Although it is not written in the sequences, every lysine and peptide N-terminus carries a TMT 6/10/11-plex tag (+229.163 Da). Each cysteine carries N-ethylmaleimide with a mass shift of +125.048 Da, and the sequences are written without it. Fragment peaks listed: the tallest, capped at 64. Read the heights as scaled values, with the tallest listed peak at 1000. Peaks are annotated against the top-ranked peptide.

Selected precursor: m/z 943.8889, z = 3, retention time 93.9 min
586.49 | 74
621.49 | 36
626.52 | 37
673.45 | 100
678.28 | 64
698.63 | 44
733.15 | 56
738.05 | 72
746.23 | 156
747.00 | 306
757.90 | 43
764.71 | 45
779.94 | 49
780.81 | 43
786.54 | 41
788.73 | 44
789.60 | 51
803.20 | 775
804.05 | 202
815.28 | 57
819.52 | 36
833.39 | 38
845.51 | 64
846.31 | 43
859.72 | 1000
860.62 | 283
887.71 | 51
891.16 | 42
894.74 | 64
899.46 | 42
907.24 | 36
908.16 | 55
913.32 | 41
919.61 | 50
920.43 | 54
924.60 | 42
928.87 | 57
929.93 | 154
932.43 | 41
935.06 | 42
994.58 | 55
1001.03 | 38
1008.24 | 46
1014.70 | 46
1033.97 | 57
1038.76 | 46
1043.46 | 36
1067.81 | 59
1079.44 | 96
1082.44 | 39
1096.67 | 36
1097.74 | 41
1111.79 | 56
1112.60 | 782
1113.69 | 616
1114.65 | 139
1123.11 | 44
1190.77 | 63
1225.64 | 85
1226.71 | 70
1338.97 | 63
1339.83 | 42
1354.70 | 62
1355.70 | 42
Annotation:
mz,ion
586.49,y3
673.45,y4
786.54,y5
887.71,y6
1112.60,y8
1225.64,y9
1338.97,y10
1354.70,b10
746.23,b11^2
803.20,b12^2
859.72,b13^2
1079.44,b17^2
1113.69,y8 iso1
1226.71,y9 iso1
1339.83,y10 iso1
1355.70,b10 iso1
Plausible peptides:
1. TLHTTASNWLHLIPQTLSPLK | 99%
PTMs: only the fixed ones | Calculated monoisotopic mass: 2828.6318 Da | Precursor mass error: +4.6 ppm | Share of listed intensity explained: 56% | Backbone bonds with an ion: 8 of 20 | Organism: Mus musculus | Precursor neutral mass: 2828.645 Da | Stretches of unproven order: T1-L10, P14-Q15, P19-K21

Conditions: The biological source of the sample is Mus musculus. Digested with trypsin. The spectra come from LTQ Orbitrap Velos, and fragmentation was by CID. Expect fragment mass errors of up to 0.5 m/z.